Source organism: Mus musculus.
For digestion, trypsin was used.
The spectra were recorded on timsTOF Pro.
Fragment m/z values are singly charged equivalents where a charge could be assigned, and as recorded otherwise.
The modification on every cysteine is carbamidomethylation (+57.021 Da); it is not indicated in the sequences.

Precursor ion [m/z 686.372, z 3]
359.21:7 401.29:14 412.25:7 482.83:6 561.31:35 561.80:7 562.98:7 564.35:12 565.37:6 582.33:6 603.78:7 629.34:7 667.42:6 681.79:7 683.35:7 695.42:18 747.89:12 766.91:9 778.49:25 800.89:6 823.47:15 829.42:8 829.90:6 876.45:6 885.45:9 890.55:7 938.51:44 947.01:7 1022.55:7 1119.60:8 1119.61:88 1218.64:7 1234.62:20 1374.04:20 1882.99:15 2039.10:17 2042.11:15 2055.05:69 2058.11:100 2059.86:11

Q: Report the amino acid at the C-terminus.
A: Arginine, R.

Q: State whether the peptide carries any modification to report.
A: Yes, the peptide is modified: hydroxyisobutyrylation on K12.

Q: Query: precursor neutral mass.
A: The m/z less the proton mass (1.00728), all multiplied by 3, is 2056.094 Da.

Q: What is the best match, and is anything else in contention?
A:
1) RPQVTLQDPDEK[+86.0368]YLLR (prob. 0.90)

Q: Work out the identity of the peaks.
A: 1119.61 (y8); 938.51 (b8); 778.49 (y5); 1234.62 (y9); 695.42 (b6); 1882.99 (b15); 823.47 (b7); 401.29 (y3); 564.35 (y4); 885.45 (b14²⁺); 1022.55 (y7); 582.33 (b5); 876.45 (b14-H2O²⁺)

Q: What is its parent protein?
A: NADH-cytochrome b5 reductase 1 (Cyb5r1, Q9DB73), residues 35 to 50.